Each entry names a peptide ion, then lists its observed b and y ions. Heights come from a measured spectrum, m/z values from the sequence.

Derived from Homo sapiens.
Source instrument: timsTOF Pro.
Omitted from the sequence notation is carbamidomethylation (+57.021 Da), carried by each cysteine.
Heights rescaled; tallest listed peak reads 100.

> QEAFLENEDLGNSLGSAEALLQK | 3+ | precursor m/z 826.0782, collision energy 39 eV
329.146; 30 b3+ / 388.255; 35 y3+ / 501.340; 26 y4+ / 572.377; 31 y5+ / 589.298; 25 b5+
615.838; 39 y12++ / 701.419; 41 y6+ / 718.341; 52 b6+ / 758.404; 24 y15++ / 772.456; 21 y7+
832.384; 33 b7+ / 859.488; 28 y8+ / 916.510; 100 y9+ / 1029.594; 24 y10+ / 1076.453; 22 b9+
1116.626; 9 y11+ / 1174.584; 45 y22++ / 1189.537; 17 b10+ / 1246.559; 34 b11+ / 1287.690; 20 y13+

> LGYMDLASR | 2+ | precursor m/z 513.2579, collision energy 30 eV
333.188; 72 y3+ / 334.176; 40 b3+ / 446.272; 39 y4+ / 561.299; 67 y5+ / 692.340; 75 y6+
693.328; 65 b6+ / 855.403; 11 y7+ / 912.424; 100 y8+

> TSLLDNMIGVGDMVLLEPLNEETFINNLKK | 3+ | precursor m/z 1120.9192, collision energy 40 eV
415.255; 72 b4+ / 775.365; 34 b7+ / 780.425; 77 y13++ / 888.450; 69 b8+ / 945.471; 52 b9+
1007.565; 93 y17++ / 1044.539; 42 b10+ / 1159.109; 70 y20++ / 1208.643; 64 y21++ / 1237.154; 100 y22++
1293.696; 98 y23++ / 1359.216; 64 y24++ / 1530.293; 34 y27++

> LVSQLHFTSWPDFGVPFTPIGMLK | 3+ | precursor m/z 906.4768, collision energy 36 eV
448.259; 32 y4+ / 463.758; 5 b8++ / 502.286; 76 y9++ / 541.334; 50 b5+ / 658.396; 60 y6+
678.393; 40 b6+ / 706.354; 77 b12++ / 711.378; 60 y13++ / 759.443; 35 y7+ / 759.905; 70 y14++
779.888; 85 b13++ / 808.399; 90 b14++ / 825.462; 64 b7+ / 852.945; 70 y15++ / 857.933; 55 b15++
896.461; 46 y16++ / 906.459; 76 b16++ / 906.512; 38 y8+ / 926.509; 33 b8+ / 979.994; 52 b17++
1003.565; 100 y9+ / 1013.541; 52 b9+ / 1102.633; 54 y10+ / 1159.654; 11 y11+ / 1199.621; 77 b10+
1306.723; 30 y12+ / 1411.700; 32 b12+ / 1421.750; 65 y13+ / 1518.802; 28 y14+

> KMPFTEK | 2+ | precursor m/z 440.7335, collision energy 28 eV
260.143; 11 b2+ / 276.155; 9 y2+ / 357.195; 8 b3+ / 377.203; 17 y3+ / 504.264; 15 b4+
524.271; 11 y4+ / 605.312; 6 b5+ / 621.324; 100 y5+ / 734.354; 5 b6+ / 752.365; 19 y6+

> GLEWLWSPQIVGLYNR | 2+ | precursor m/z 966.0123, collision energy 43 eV
289.162; 33 y2+ / 300.155; 58 b3+ / 452.225; 28 y3+ / 486.235; 68 b4+ / 599.319; 58 b5+
622.331; 100 y5+ / 721.399; 25 y6+ / 785.398; 31 b6+ / 872.430; 32 b7+ / 1059.595; 27 y9+
1146.627; 12 y10+ / 1332.706; 40 y11+

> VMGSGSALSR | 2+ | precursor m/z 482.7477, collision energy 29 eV
288.138; 43 b3+ / 375.235; 35 y3+ / 533.304; 24 y5+ / 590.326; 28 y6+ / 677.358; 22 y7+
703.344; 9 b8+ / 734.379; 100 y8+ / 865.420; 24 y9+

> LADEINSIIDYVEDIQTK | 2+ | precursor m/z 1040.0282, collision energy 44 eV
300.155; 52 b3+ / 376.219; 62 y3+ / 429.198; 98 b4+ / 542.282; 99 b5+ / 604.330; 100 y5+
656.325; 65 b6+ / 733.373; 63 y6+ / 743.357; 18 b7+ / 832.441; 52 y7+ / 856.441; 75 b8+
995.504; 16 y8+ / 1110.531; 48 y9+ / 1223.615; 60 y10+ / 1423.731; 60 y12+ / 1537.774; 34 y13+

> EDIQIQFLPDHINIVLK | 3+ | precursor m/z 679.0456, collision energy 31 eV
260.197; 75 y2+ / 358.161; 42 b3+ / 359.265; 46 y3+ / 472.349; 32 y4+ / 476.285; 84 y8++
486.219; 52 b4+ / 524.811; 19 y9++ / 586.392; 42 y5+ / 654.887; 43 y11++ / 718.917; 14 y12++
727.362; 39 b6+ / 775.459; 100 y13++ / 874.430; 29 b7+ / 888.470; 62 b15++ / 1048.615; 45 y9+
1308.767; 29 y11+